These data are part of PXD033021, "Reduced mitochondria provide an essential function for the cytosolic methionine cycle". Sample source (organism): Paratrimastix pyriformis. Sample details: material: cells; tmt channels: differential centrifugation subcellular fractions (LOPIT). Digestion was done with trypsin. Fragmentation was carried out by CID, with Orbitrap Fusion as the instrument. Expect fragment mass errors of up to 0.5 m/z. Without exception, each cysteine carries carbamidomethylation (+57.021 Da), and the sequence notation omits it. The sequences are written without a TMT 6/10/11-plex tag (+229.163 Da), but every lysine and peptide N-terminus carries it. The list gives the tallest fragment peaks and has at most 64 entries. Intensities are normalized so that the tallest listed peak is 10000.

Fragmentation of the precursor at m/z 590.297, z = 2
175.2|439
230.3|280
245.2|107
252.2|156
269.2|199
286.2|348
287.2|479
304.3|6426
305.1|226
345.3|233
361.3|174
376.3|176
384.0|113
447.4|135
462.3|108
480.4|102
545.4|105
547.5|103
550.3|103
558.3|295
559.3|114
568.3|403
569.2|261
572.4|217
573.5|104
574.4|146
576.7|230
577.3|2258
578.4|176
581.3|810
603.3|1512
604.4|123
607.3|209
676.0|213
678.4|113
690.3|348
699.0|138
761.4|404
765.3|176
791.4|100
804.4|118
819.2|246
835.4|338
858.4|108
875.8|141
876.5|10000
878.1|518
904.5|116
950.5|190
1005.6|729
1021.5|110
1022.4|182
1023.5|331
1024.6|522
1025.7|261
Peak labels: 175.2 -> y1 | 304.3 -> y2 | 603.3 -> y5 | 577.3 -> b3 | 690.3 -> b4 | 761.4 -> b5 | 876.5 -> b6 | 1005.6 -> b7 | 286.2 -> y2-18 | 287.2 -> y2-17 | 581.3 -> prec-18^2 | 578.4 -> b3 iso1 | 604.4 -> y5 iso1
Leading candidate: MTDIADER
Match probability: 99%
Theoretical neutral mass: 1178.5804 Da
Cleavages seen: 5 of 7
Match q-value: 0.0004
Species: Paratrimastix pyriformis
Order taken from the database: M1-D3